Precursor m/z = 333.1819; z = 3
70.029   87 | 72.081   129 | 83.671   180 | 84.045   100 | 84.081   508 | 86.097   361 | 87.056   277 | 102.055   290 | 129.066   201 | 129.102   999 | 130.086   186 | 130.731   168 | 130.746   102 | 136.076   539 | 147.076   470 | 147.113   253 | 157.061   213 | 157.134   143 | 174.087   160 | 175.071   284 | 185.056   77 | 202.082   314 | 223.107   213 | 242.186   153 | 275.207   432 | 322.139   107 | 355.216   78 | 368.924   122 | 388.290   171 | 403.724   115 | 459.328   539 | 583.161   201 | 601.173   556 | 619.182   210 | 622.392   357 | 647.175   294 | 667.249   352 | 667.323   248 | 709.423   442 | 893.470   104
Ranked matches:
  SSNSYAIKK (very high)
PTMs: none | Elemental formula: C43H72N12O15 | Calculated mass: 996.5240 Da | Share of listed intensity explained: 66% | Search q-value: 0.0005 | From protein: Small ribosomal subunit protein uS7 (RPS5, P46782)
Matched peaks:
| m/z | ion |
|---|---|
| 84.081 | imm K-NH3 |
| 86.097 | imm L/I |
| 87.056 | imm N |
| 129.102 | y1-H2O+ |
| 130.086 | y1-NH3+ |
| 136.076 | imm Y |
| 147.076 | a2+ |
| 147.113 | y1+ |
| 157.061 | b2-H2O+ |
| 174.087 | internal SN-CO |
| 175.071 | b2+ |
| 202.082 | internal SN |
| 242.186 | internal IK |
| 275.207 | y2+ |
| 322.139 | internal SYA |
| 355.216 | y6++ |
| 388.290 | y3+ |
| 403.724 | y7-NH3++ |
| 459.328 | y4+ |
| 622.392 | y5+ |
| 709.423 | y6+ |
| 893.470 | y8-NH3+ |

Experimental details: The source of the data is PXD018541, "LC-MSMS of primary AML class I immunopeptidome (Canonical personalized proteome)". This one is from Homo sapiens. Sample conditions: material: leukemic blasts; clinical group: acute myeloid leukemia; extract: MHC class I peptides. No protease digestion was performed before the peptides were measured. The spectra were recorded on Q Exactive HF.